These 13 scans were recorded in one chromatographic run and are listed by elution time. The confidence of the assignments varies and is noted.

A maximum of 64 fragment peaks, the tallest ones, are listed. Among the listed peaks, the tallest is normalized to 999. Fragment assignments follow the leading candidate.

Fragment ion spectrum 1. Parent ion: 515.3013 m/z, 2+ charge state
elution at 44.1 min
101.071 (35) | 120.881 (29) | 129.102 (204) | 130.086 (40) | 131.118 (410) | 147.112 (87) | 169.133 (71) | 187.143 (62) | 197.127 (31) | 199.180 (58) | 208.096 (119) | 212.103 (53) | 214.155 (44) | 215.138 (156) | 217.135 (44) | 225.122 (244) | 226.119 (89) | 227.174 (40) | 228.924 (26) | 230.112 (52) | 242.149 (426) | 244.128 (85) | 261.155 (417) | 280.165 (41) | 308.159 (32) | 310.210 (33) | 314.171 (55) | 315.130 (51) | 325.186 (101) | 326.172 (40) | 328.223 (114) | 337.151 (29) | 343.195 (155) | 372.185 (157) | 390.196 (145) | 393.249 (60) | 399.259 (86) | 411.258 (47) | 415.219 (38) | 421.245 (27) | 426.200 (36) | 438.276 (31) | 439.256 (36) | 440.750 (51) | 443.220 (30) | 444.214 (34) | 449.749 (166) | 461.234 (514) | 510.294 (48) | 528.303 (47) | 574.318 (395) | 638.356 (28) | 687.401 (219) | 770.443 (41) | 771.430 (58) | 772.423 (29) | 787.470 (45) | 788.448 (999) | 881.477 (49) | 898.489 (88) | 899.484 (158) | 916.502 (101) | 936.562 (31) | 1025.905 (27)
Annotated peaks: 147.112 = y1; 261.155 = y2; 390.196 = y3; 461.234 = y4; 574.318 = y5; 687.401 = y6; 788.448 = y7; 916.502 = y8; 242.149 = b2; 343.195 = b3; 129.102 = y1-H2O; 130.086 = y1-NH3; 244.128 = y2-NH3; 372.185 = y3-H2O; 443.220 = y4-H2O; 770.443 = y7-H2O; 898.489 = y8-H2O; 899.484 = y8-NH3; 449.749 = y8-H2O++; 225.122 = b2-NH3; 325.186 = b3-H2O; 326.172 = b3-NH3; 439.256 = b4-NH3; 214.155 = a2; 187.143 = internal TL-CO; 197.127 = internal TL-H2O; 199.180 = internal LI-CO; 212.103 = internal QT-H2O; 215.138 = internal TL; 227.174 = internal LI; 230.112 = internal QT; 310.210 = internal TLI-H2O; 314.171 = internal IAQ(+0.98); 315.130 = internal AQ(+0.98)N; 328.223 = internal TLI; 399.259 = internal TLIA; 101.071 = Imm-Q
Interpretation: IQTLIAQ(+0.98)NK - very strong
Calculated monoisotopic mass: 1028.5866 Da
Explained intensity: 78%
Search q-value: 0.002
Precursor neutral mass: 1028.588 Da

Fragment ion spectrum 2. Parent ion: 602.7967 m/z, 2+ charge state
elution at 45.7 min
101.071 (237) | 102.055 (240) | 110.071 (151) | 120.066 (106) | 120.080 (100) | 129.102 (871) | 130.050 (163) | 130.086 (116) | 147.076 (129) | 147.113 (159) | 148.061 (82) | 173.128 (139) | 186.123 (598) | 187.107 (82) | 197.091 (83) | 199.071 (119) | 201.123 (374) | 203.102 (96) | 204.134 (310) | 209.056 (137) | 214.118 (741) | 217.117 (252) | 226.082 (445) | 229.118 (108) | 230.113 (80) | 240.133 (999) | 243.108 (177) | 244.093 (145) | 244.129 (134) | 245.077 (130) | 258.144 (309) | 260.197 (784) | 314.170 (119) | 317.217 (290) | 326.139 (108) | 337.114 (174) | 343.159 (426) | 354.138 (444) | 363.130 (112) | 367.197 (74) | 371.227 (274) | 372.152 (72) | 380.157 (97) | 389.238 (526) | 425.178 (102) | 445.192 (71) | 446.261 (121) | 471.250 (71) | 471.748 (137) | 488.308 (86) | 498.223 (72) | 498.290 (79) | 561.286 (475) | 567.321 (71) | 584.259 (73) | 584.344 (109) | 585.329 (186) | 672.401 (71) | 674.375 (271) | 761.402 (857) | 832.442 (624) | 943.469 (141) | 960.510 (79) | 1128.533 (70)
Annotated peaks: 147.113 = y1; 204.134 = y2; 317.217 = y3; 446.261 = y4; 561.286 = y5; 674.375 = y6; 761.402 = y7; 832.442 = y8; 960.510 = y9; 244.093 = b2; 372.152 = b3; 129.102 = y1-H2O; 130.086 = y1-NH3; 186.123 = y2-H2O; 187.107 = y2-NH3; 943.469 = y9-NH3; 471.748 = y9-H2O++; 226.082 = b2-H2O; 354.138 = b3-H2O; 425.178 = b4-H2O; 102.055 = a1; 445.192 = internal SIDE; 101.071 = Imm-Q
Interpretation: ENQASIDELGK isolated at M+1 - very strong
Calculated monoisotopic mass: 1202.5779 Da
Explained intensity: 46%
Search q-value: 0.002
Precursor neutral mass: 1203.579 Da (M+1 peak)

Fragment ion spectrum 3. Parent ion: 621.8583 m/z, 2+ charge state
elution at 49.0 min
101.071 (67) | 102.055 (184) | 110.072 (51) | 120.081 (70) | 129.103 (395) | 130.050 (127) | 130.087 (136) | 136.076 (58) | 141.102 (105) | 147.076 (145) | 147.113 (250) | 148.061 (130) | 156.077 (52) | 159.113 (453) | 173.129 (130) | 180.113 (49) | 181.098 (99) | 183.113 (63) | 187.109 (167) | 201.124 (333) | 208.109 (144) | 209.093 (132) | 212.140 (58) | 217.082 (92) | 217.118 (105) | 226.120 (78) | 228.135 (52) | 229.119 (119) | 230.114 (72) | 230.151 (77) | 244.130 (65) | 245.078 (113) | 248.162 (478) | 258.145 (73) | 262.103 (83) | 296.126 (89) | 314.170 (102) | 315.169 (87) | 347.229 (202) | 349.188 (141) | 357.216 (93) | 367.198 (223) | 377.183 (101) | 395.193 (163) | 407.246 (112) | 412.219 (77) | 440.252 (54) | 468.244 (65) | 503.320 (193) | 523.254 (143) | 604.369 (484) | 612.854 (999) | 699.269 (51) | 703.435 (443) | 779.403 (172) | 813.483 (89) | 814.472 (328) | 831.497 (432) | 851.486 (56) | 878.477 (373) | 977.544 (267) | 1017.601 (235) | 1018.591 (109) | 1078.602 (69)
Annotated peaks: 147.113 = y1; 248.162 = y2; 347.229 = y3; 503.320 = y5; 604.369 = y6; 703.435 = y7; 831.497 = y8; 1017.601 = y10; 226.120 = b2; 412.219 = b4; 129.103 = y1-H2O; 130.087 = y1-NH3; 230.151 = y2-H2O; 813.483 = y8-H2O; 814.472 = y8-NH3; 407.246 = y8-H2O++; 208.109 = b2-H2O; 209.093 = b2-NH3; 296.126 = b3-NH3; 395.193 = b4-NH3; 523.254 = b5-NH3; 779.403 = b8-H2O; 878.477 = b9-H2O; 977.544 = b10-H2O; 1078.602 = b11-H2O; 101.071 = a1; 612.854 = prec-H2O++; 159.113 = internal SV-CO; 173.129 = internal VT-CO; 183.113 = internal VT-H2O; 187.109 = internal SV; 201.124 = internal VT; 228.135 = internal VQ; 258.145 = internal VTG; 315.169 = internal SVQ; 357.216 = internal VTGV
Interpretation: QPSVQVTGVVTK - very strong
Calculated monoisotopic mass: 1241.6980 Da
Explained intensity: 75%
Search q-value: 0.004
Precursor neutral mass: 1241.702 Da
Specificity: one end was not made by the enzyme

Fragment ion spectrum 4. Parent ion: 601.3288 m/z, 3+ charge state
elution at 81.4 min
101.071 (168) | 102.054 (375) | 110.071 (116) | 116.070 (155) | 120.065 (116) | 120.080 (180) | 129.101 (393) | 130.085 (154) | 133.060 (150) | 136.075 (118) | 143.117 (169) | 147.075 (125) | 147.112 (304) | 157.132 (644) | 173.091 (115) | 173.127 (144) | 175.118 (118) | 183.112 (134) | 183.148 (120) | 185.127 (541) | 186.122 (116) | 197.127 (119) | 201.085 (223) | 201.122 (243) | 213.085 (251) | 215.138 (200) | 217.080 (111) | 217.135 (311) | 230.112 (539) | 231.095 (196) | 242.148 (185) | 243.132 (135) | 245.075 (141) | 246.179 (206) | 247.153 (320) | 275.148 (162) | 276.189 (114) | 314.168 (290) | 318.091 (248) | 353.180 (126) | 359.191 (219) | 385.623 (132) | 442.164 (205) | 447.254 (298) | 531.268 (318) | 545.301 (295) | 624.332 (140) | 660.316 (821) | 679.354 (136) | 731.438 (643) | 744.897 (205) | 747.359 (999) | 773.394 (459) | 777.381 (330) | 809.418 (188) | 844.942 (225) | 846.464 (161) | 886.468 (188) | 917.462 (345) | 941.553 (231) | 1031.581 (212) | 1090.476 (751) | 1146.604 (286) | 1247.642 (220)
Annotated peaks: 147.112 = y1; 246.179 = y2; 731.438 = y6; 846.464 = y7; 1031.581 = y9; 1146.604 = y10; 1247.642 = y11; 624.332 = y11++; 744.897 = y13++; 809.418 = y14++; 844.942 = y15++; 185.127 = b2; 314.168 = b3; 129.101 = y1-H2O; 130.085 = y1-NH3; 679.354 = y12-H2O++; 157.132 = a2; 101.071 = Imm-Q; 102.054 = Imm-E; 120.080 = Imm-F
Interpretation: LAELQTN(+0.98)GKDPFQIVK - very strong
Calculated monoisotopic mass: 1800.9622 Da
Explained intensity: 34%
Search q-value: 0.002
Precursor neutral mass: 1800.965 Da

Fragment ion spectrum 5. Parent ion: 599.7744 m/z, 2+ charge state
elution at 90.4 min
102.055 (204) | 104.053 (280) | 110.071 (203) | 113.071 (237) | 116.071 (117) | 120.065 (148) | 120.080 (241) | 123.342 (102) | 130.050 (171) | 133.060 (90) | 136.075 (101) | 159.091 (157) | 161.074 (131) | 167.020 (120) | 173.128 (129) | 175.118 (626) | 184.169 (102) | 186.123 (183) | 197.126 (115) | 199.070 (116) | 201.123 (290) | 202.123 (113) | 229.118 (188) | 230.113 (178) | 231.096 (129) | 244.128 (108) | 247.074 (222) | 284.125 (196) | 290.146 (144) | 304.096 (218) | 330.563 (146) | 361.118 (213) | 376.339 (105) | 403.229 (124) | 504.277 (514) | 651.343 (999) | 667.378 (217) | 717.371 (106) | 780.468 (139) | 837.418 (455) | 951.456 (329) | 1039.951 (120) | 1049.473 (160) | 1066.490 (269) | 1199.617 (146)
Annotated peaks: 175.118 = y1; 290.146 = y2; 403.229 = y3; 504.277 = y4; 651.343 = y5; 837.418 = y6; 951.456 = y7; 1066.490 = y8; 247.074 = b2; 361.118 = b3; 244.128 = y4-NH3++; 1049.473 = y8-NH3; 201.123 = internal ID-CO; 229.118 = internal ID; 104.053 = Imm-M; 120.080 = Imm-F; 159.091 = Imm-W
Interpretation: MDNWFTIDR isolated at M+1 - very strong
Calculated monoisotopic mass: 1196.5284 Da
Explained intensity: 57%
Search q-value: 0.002
Precursor neutral mass: 1197.534 Da (M+1 peak)

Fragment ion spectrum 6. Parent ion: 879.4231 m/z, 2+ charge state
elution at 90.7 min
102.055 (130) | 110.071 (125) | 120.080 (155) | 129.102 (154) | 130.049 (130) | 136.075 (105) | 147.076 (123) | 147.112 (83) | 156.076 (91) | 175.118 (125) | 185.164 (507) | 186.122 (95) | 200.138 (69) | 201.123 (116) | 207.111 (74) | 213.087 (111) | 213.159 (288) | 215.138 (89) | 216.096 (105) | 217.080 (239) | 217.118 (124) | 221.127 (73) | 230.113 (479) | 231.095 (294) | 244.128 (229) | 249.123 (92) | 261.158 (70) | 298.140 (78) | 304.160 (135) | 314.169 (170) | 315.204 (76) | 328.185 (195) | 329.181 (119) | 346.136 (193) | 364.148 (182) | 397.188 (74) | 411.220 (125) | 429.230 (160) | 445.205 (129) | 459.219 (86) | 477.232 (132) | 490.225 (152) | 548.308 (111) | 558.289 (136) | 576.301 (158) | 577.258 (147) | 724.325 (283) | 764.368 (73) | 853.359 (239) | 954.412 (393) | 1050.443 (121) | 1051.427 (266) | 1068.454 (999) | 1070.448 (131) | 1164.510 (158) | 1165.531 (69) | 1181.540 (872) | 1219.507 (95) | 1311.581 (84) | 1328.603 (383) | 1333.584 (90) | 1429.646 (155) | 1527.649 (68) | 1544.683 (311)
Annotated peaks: 175.118 = y1; 304.160 = y2; 490.225 = y4; 577.258 = y5; 724.325 = y6; 853.359 = y7; 954.412 = y8; 1068.454 = y9; 1181.540 = y10; 1328.603 = y11; 1429.646 = y12; 1544.683 = y13; 213.159 = b2; 328.185 = b3; 429.230 = b4; 576.301 = b5; 1050.443 = y9-H2O; 1051.427 = y9-NH3; 1164.510 = y10-NH3; 1311.581 = y11-NH3; 1527.649 = y13-NH3; 411.220 = b4-H2O; 558.289 = b5-H2O; 185.164 = a2; 548.308 = a5; 213.087 = internal TE-H2O; 216.096 = internal NT; 217.080 = internal DT; 221.127 = internal TF-CO; 231.095 = internal TE; 249.123 = internal TF; 261.158 = internal FL; 329.181 = internal LNT; 346.136 = internal DTF-H2O; 364.148 = internal DTF; 477.232 = internal DTFL; 102.055 = Imm-E; 120.080 = Imm-F
Interpretation: IVDTFLNTEFSGEER isolated at M+1 - very strong
Calculated monoisotopic mass: 1755.8315 Da
Explained intensity: 73%
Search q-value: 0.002
Precursor neutral mass: 1756.832 Da (M+1 peak)

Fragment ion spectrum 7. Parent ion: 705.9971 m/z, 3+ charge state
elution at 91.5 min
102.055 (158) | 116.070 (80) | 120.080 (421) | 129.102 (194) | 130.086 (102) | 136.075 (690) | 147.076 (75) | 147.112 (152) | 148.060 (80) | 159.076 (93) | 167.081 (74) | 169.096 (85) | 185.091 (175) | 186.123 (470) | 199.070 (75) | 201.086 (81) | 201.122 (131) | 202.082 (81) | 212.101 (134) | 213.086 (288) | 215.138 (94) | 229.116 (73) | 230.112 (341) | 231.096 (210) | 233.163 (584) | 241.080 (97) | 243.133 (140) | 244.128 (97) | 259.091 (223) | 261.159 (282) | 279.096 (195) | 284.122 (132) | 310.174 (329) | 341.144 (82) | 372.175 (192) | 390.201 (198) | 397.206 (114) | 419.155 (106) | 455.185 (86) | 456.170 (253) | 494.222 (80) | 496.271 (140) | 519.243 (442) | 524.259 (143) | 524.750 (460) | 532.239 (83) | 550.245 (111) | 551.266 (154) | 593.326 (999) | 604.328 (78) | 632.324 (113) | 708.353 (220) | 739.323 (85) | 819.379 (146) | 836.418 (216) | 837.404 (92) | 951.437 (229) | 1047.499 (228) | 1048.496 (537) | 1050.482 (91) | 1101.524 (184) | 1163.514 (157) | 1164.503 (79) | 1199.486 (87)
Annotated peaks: 147.112 = y1; 310.174 = y2; 496.271 = y4; 593.326 = y5; 708.353 = y6; 836.418 = y7; 951.437 = y8; 1048.496 = y9; 524.750 = y9++; 1163.514 = y10; 261.159 = b2; 390.201 = b3; 519.243 = b4; 632.324 = b5; 129.102 = y1-H2O; 130.086 = y1-NH3; 147.076 = y2-NH3++; 819.379 = y7-NH3; 1050.482 = b9-H2O; 233.163 = a2; 604.328 = a5; 159.076 = internal GT; 167.081 = internal PS-H2O; 185.091 = internal PS; 213.086 = internal DP; 215.138 = internal IE-CO; 231.096 = internal EE-CO; 241.080 = internal EE-H2O; 243.133 = internal IE; 259.091 = internal EE; 279.096 = internal YD; 341.144 = internal PN(+0.98)Q; 372.175 = internal IEE; 456.170 = internal DPN(+0.98)Q; 102.055 = Imm-E; 120.080 = Imm-F; 136.075 = Imm-Y
Interpretation: FIEEIGTYDPN(+0.98)QDPSVYK - moderate; alternatively FIEEIGTYDPNQ(+0.98)DPSVYK - very weak
The site of the modification is ambiguous.
Precursor neutral mass: 2114.969 Da

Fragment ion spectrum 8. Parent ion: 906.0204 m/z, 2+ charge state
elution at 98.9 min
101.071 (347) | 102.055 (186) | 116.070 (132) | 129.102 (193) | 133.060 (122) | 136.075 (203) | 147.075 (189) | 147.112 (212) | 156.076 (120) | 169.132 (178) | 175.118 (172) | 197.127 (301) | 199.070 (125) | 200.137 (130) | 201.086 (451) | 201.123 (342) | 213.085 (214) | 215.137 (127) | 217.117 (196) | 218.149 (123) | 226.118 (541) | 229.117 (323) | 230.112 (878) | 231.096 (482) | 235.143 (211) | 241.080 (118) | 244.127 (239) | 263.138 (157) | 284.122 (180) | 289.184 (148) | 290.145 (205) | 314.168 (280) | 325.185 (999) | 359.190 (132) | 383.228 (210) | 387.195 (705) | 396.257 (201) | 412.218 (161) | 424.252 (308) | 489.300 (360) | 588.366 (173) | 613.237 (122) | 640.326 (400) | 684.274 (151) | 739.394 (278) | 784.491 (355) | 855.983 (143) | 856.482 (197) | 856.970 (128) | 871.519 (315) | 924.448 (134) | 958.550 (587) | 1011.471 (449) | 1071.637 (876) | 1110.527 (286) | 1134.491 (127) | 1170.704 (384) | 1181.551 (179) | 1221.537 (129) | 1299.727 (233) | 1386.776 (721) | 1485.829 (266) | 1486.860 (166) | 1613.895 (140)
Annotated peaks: 147.112 = y1; 218.149 = y2; 289.184 = y3; 489.300 = y5; 588.366 = y6; 784.491 = y8; 871.519 = y9; 958.550 = y10; 1071.637 = y11; 1170.704 = y12; 1386.776 = y14; 1485.829 = y15; 1613.895 = y16; 855.983 = y17++; 197.127 = b2; 325.185 = b3; 424.252 = b4; 640.326 = b6; 739.394 = b7; 129.102 = y1-H2O; 200.137 = y2-H2O; 201.123 = y2-NH3; 169.132 = a2; 396.257 = a4; 226.118 = internal PQ; 229.117 = internal EV; 383.228 = internal SPVV; 412.218 = internal PQVS; 101.071 = Imm-Q; 102.055 = Imm-E; 856.482 = y17++ isotope
Interpretation: VPQVSEVLSSPVVSLAAK isolated at M+1 - very strong
Calculated monoisotopic mass: 1809.0248 Da
Explained intensity: 57%
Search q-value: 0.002
Precursor neutral mass: 1810.026 Da (M+1 peak)

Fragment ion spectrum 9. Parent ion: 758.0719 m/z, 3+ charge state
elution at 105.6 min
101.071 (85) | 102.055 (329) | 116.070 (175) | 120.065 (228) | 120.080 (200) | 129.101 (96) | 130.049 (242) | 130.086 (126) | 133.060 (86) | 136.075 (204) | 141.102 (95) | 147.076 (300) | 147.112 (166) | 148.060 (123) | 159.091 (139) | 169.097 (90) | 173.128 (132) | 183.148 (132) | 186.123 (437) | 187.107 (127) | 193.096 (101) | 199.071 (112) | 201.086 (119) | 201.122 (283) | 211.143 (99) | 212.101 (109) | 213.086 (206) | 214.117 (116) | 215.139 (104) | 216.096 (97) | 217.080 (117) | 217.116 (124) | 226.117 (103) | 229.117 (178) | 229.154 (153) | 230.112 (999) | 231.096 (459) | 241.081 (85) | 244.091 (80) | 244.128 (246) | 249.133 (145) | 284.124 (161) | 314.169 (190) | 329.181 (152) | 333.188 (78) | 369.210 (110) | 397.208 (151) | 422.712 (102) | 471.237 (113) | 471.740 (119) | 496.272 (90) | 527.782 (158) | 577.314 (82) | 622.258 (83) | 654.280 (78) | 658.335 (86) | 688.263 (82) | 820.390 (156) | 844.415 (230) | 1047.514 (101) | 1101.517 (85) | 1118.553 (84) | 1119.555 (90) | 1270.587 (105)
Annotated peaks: 147.112 = y1; 333.188 = y2; 820.390 = y6; 1047.514 = y8; 1118.553 = y9; 658.335 = b7; 844.415 = b8; 422.712 = b8++; 471.237 = b9++; 527.782 = b10++; 577.314 = b11++; 129.101 = y1-H2O; 130.086 = y1-NH3; 1101.517 = y9-NH3; 102.055 = Imm-E; 159.091 = Imm-W; 471.740 = b9++ isotope; 1119.555 = y9 isotope
Interpretation: IHAHGAAWPLVANLAEWTWK isolated at M+1 - strong
Calculated monoisotopic mass: 2270.1749 Da
Explained intensity: 23%
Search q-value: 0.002
Precursor neutral mass: 2271.194 Da (M+1 peak)

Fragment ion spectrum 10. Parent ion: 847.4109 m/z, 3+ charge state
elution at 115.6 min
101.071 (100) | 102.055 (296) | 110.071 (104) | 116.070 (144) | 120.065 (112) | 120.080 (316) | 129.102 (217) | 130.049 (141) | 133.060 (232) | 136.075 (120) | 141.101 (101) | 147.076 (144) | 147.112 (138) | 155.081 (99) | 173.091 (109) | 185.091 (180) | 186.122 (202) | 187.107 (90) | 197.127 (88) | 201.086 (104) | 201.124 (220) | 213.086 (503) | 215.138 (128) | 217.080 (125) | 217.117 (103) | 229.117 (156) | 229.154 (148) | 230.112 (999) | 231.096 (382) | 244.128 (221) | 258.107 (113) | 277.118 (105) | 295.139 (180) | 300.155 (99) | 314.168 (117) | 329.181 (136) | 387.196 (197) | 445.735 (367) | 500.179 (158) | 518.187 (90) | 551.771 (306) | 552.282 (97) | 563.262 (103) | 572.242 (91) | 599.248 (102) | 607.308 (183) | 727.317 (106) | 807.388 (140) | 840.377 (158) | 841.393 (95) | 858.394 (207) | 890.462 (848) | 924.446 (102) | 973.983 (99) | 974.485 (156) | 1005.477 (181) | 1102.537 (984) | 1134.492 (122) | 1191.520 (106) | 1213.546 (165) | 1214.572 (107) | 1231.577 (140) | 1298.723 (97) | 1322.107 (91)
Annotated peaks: 147.112 = y1; 607.308 = y5; 890.462 = y8; 445.735 = y8++; 1005.477 = y9; 1102.537 = y10; 551.771 = y10++; 1231.577 = y11; 201.086 = b2; 258.107 = b3; 129.102 = y1-H2O; 102.055 = a1; 173.091 = a2; 230.112 = a3; 840.377 = prec-H2O+++; 185.091 = internal PS; 187.107 = internal SV; 201.124 = internal TV; 213.086 = internal PD; 229.117 = internal EV; 231.096 = internal ET; 277.118 = internal FE; 101.071 = Imm-Q; 120.080 = Imm-F
Interpretation: EAGM(+15.99)EVQLFEGVEPDPSVETVMK isolated at M+3 - moderate
Precursor neutral mass: 2539.211 Da (M+3 peak)

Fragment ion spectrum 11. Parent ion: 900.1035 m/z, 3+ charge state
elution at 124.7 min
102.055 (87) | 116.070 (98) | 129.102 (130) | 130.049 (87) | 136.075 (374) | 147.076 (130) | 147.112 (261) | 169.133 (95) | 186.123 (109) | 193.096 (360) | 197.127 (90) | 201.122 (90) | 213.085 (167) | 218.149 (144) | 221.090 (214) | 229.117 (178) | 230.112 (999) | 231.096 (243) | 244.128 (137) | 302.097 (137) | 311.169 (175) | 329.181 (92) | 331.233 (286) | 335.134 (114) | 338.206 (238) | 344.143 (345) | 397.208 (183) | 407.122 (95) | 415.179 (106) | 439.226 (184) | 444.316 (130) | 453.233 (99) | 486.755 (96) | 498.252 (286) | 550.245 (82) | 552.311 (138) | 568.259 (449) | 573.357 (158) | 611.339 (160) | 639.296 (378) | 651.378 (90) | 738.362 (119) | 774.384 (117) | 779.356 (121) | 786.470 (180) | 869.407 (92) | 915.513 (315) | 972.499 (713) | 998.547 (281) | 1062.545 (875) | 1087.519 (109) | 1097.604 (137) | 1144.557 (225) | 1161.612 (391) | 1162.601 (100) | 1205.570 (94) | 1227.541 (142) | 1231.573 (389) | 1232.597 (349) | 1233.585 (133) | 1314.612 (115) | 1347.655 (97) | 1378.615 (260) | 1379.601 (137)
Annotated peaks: 147.112 = y1; 397.208 = y3; 498.252 = y4; 611.339 = y5; 972.499 = y8; 486.755 = y8++; 1087.519 = y9; 1144.557 = y10; 1231.573 = y11; 1378.615 = y12; 221.090 = b2; 335.134 = b3; 129.102 = y1-H2O; 147.076 = y2-NH3++; 1314.612 = y12-CH4SO; 869.407 = b8-NH3; 193.096 = a2; 311.169 = internal NPV; 407.122 = internal M(+15.99)SGD; 439.226 = internal PVNQ; 552.311 = internal PVNQI; 651.378 = internal PVNQIV; 136.075 = Imm-Y
Interpretation: GYNPVNQIVGYIM(+15.99)SGDPTYITSYK isolated at M+2 - strong
Calculated monoisotopic mass: 2695.2840 Da
Explained intensity: 36%
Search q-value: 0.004
Precursor neutral mass: 2697.289 Da (M+2 peak)

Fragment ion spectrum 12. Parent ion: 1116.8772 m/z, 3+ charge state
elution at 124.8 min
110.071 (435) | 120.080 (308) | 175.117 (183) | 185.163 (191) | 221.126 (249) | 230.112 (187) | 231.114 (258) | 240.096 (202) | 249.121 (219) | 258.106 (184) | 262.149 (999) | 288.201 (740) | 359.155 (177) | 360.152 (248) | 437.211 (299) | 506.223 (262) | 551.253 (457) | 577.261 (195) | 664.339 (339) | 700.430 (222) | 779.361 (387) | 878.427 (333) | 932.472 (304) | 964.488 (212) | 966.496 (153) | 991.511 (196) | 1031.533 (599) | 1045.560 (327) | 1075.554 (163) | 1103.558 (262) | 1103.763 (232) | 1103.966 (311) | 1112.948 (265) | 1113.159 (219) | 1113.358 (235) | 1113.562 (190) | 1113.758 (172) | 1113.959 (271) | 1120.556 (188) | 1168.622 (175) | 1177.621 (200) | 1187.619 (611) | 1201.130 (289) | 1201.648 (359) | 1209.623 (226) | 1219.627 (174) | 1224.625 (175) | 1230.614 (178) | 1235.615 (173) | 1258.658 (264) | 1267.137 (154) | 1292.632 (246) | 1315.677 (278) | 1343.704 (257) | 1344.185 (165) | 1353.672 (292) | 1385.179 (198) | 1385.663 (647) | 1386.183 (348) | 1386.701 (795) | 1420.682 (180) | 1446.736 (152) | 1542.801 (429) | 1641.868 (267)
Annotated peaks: 175.117 = y1; 288.201 = y2; 700.430 = y6; 1031.533 = y9; 1187.619 = y11; 1315.677 = y12; 1386.701 = y13; 1542.801 = y15; 1641.868 = y16; 1385.179 = y26++; 1420.682 = y27++; 249.121 = b2; 506.223 = b4; 577.261 = b5; 1113.562 = y10-NH3; 1209.623 = y23-H2O++; 231.114 = b2-H2O; 360.152 = b3-H2O; 221.126 = a2; 240.096 = internal AGE-H2O; 258.106 = internal AGE; 359.155 = internal TEQ; 437.211 = internal AEHV; 110.071 = Imm-H; 120.080 = Imm-F
Interpretation: FTEQAGEM(+15.99)TWAAEHVVGVAQGVSEDIIADLR isolated at M+3 - strong
Calculated monoisotopic mass: 3344.5983 Da
Explained intensity: 43%
Precursor neutral mass: 3347.610 Da (M+3 peak)

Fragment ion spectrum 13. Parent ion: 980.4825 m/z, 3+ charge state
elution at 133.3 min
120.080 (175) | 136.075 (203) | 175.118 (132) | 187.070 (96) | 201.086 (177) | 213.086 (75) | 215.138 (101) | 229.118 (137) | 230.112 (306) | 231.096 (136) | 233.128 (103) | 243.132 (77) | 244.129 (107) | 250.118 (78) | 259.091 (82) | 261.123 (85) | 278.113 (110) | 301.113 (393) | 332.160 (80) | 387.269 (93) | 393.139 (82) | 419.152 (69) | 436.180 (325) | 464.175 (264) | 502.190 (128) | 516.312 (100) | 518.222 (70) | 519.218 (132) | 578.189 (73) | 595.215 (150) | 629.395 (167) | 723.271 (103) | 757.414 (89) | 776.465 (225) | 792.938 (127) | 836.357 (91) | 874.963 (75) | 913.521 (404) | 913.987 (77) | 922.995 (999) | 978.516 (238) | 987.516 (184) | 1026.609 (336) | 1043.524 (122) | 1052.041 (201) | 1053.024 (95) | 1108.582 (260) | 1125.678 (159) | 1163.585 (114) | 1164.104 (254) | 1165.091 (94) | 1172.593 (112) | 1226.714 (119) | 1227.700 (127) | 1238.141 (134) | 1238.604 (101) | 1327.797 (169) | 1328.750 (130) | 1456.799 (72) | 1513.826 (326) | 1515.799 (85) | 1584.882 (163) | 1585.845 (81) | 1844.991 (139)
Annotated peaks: 175.118 = y1; 387.269 = y3; 516.312 = y4; 629.395 = y5; 776.465 = y6; 913.521 = y7; 1026.609 = y8; 1125.678 = y9; 1226.714 = y10; 1456.799 = y12; 1513.826 = y13; 757.414 = y13++; 1584.882 = y14; 792.938 = y14++; 1844.991 = y16; 922.995 = y16++; 987.516 = y17++; 1052.041 = y18++; 1108.582 = y19++; 1172.593 = y20++; 1238.141 = y21++; 187.070 = b2; 301.113 = b3; 464.175 = b4; 595.215 = b5; 723.271 = b6; 836.357 = b7; 913.987 = y16-H2O++; 978.516 = y17-H2O++; 1043.524 = y18-NH3++; 1163.585 = y20-H2O++; 1164.104 = y20-NH3++; 578.189 = b5-NH3; 436.180 = a4; 213.086 = internal ET-H2O; 215.138 = internal LE-CO; 229.118 = internal EV; 231.096 = internal ET; 233.128 = internal PY-CO; 243.132 = internal LE; 250.118 = internal NY-CO; 259.091 = internal EE; 261.123 = internal PY; 278.113 = internal NY; 332.160 = internal PYA; 393.139 = internal N(+0.98)NY; 518.222 = internal PYAGE; 120.080 = Imm-F; 136.075 = Imm-Y
Interpretation: AN(+0.98)NYMQLEEPYAGETTVLHFLEVLR isolated at M+1 - strong
Calculated monoisotopic mass: 2937.4219 Da
Explained intensity: 82%
Precursor neutral mass: 2938.426 Da (M+1 peak)

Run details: The sample material stems from Blautia producta ATCC 27340 = DSM 2950. Conditions of this sample: strain: DSM 2950; genome: CP039126; material: cells; time: exponential phase; medium: YCFA; extract: low-molecular-weight fraction, basic depletion (ACN/TEAB). Protease for the digest: trypsin. Spectra were acquired by HCD fragmentation.